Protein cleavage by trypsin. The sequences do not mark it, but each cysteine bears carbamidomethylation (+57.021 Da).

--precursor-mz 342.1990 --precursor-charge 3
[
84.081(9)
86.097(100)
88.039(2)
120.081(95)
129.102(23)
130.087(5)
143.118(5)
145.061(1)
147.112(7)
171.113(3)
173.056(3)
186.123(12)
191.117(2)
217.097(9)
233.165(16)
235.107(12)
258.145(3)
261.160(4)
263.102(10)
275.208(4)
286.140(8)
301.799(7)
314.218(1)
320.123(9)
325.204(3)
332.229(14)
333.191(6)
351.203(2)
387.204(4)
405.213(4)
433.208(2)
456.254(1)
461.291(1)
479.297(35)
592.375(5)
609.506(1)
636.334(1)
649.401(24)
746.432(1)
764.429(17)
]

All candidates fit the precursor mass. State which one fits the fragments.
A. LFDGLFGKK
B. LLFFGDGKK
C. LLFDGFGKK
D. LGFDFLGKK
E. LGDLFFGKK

A
The b and y ions that match come to 11 for A, 4 for B, 5 for C, 7 for D and 7 for E.

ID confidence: 99%
Assignments: immonium L/I 86.10, immonium F 120.08, y(4) 479.30, y(6) 649.40, y(1)-H2O 129.10, y(7) 764.43, a(2) 233.17, y(3) 332.23, internal FD-CO 235.11, internal GK 186.12, internal FD 263.10, internal FDG 320.12, immonium K-NH3 84.08, internal DGL 286.14, y(1) 147.11, internal FGK 333.19, y(5) 592.38, internal GL-CO 143.12, y(1)-NH3 130.09, a(4) 405.21, b(2) 261.16, y(2) 275.21, y(6)(2+) 325.20, internal GL 171.11, internal DG 173.06, immonium D 88.04, b(4) 433.21, y(8)(2+) 456.25, internal DG-CO 145.06, y(3)-H2O 314.22